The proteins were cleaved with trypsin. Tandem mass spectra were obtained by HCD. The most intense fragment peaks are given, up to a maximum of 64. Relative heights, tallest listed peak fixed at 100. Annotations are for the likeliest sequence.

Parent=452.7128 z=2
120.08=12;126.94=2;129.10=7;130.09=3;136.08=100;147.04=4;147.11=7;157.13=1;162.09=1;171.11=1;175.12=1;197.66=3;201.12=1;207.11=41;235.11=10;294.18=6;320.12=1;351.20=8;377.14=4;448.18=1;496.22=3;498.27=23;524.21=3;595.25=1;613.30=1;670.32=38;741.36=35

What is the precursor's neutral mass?
Subtract 1.00728 from the m/z and multiply the result by 2: 903.411 Da.

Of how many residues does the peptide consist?
Length: 8 residues.

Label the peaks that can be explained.
y1 (147.11), y2 (294.18), y3 (351.20), y4 (498.27), y5 (613.30), y6 (670.32), y7 (741.36), b2 (235.11), y1-H2O (129.10), y1-NH3 (130.09), a2 (207.11), int(GDF) (320.12), int(GDFG) (377.14), imm(F) (120.08), imm(Y) (136.08)

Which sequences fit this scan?
YAGDFGFK
How sure: 0.99